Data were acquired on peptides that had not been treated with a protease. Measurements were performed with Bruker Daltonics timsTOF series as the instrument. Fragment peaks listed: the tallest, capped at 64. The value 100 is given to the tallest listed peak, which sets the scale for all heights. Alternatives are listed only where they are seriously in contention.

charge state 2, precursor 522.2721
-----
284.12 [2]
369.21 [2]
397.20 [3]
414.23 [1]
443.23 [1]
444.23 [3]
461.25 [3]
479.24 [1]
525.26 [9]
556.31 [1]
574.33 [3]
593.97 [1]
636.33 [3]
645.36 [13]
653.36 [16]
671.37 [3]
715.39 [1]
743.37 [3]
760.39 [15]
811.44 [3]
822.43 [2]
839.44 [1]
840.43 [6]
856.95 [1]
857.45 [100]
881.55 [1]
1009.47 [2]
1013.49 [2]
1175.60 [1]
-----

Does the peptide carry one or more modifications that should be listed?
Modifications to report: none.

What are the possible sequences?
#1 SVPDALQKW [99%]

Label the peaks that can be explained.
- PDA internal, 284.12
- PDAL internal, 397.20
- y3-H2O, 443.23
- y3-NH3, 444.23
- y3, 461.25
- PDALQ internal, 525.26
- y4-H2O, 556.31
- y4, 574.33
- y5, 645.36
- PDALQK internal, 653.36
- y6-NH3, 743.37
- y6, 760.39
- b8-NH3, 822.43
- b8, 839.44
- y7-NH3, 840.43
- y7, 857.45

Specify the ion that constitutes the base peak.
Ion y7 is the peak at m/z 857.45: the last 7 residues (PDALQKW), charge 1+.

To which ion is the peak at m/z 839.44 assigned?
The signal at m/z 839.44 corresponds to b8, namely the first 8 residues (SVPDALQK), charge 1+.